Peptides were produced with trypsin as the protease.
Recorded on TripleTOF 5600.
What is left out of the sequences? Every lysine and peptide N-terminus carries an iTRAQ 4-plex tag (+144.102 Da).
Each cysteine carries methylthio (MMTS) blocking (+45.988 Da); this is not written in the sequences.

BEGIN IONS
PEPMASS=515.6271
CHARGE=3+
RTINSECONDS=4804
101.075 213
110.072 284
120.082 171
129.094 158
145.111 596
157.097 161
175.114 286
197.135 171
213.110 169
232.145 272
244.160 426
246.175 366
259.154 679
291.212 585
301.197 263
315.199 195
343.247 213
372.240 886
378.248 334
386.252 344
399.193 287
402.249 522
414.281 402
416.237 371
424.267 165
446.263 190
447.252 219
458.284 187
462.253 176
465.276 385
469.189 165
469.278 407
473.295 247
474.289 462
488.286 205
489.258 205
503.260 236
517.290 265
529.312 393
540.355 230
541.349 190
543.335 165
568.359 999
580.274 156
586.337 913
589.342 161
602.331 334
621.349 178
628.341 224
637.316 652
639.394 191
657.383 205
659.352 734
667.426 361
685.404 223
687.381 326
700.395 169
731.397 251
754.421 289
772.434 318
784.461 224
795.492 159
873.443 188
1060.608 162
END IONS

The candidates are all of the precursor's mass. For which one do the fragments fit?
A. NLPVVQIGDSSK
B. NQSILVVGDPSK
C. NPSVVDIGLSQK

The answer is A.

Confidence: 99%
Labelled peaks:
- cleaved tag, 145.111
- b1, 259.154
- y1, 291.212
- b2, 372.240
- y2, 378.248
- y3, 465.276
- b4, 568.359
- y5, 637.316
- b5, 667.426
- b6, 795.492